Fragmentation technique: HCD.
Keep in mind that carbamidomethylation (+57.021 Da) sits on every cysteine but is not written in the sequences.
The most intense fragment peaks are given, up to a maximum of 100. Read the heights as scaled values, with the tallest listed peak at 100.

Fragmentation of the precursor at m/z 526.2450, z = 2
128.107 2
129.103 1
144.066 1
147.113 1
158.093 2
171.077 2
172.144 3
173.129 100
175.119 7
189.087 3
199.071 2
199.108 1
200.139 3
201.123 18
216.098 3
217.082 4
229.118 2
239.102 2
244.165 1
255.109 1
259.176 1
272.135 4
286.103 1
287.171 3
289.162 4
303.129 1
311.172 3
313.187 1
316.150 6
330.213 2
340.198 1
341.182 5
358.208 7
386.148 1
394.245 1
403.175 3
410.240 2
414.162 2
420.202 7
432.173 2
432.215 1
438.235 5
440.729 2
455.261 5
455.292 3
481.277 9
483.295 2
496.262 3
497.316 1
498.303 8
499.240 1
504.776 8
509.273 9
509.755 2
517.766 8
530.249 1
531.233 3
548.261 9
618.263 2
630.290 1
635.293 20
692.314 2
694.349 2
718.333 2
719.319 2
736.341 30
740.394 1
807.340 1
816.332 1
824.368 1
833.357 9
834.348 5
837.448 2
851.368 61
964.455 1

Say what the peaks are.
[(175.119, "y1"), (289.162, "y2"), (420.202, "y3"), (548.261, "y4"), (635.293, "y5"), (736.341, "y6"), (851.368, "y7"), (964.455, "y8"), (201.123, "b2"), (316.150, "b3"), (158.093, "y1-NH3"), (272.135, "y2-NH3"), (403.175, "y3-NH3"), (530.249, "y4-H2O"), (531.233, "y4-NH3"), (618.263, "y5-NH3"), (718.333, "y6-H2O"), (719.319, "y6-NH3"), (833.357, "y7-H2O"), (834.348, "y7-NH3"), (173.129, "a2"), (171.077, "TS-H2O internal"), (189.087, "TS internal"), (199.071, "DT-H2O internal"), (216.098, "SQ internal"), (217.082, "DT internal"), (229.118, "LD internal"), (432.173, "DTSQ internal")]

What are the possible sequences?
SLDTSQMNR [99%]